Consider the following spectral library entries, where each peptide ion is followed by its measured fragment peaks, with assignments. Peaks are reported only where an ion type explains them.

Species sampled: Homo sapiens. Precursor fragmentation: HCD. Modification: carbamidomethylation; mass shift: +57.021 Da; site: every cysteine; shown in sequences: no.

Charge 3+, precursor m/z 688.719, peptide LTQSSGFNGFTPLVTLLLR
101.071=7 <immonium Q>; 120.081=90 <immonium F>; 172.071=4 <int NG>; 175.119=5 <y1>; 183.149=27 <int PL-CO>
187.144=9 <a2>; 197.127=5 <b2-H2O>; 211.143=24 <int PL>; 215.139=13 <b2>; 310.211=4 <int PLV>
401.285=7 <y3>; 462.813=16 <y8^2>; 514.368=14 <y4>; 615.417=37 <y5>; 714.486=41 <y6>
721.345=4 <b7>; 827.564=15 <y7>; 892.403=12 <b9>; 924.622=100 <y8>; 1025.656=18 <y9>
Reliability: 99%

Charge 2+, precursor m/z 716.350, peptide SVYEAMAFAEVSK
120.081=44 <immonium F>; 129.103=47 <y1-H2O>; 130.086=4 <y1-NH3>; 136.076=100 <immonium Y>; 147.113=14 <y1>
159.113=63 <a2>; 187.108=31 <b2>; 234.145=15 <y2>; 265.119=28 <int YE-CO>; 293.113=40 <int YE>
333.213=14 <y3>; 350.170=6 <b3>; 364.149=21 <int YEA>; 462.255=11 <y4>; 479.214=10 <b4>
533.293=17 <y5>; 680.365=30 <y6>; 751.399=27 <y7>; 882.442=39 <y8>; 953.476=44 <y9>
1082.516=17 <y10>; 1245.586=19 <y11>
Reliability: 99%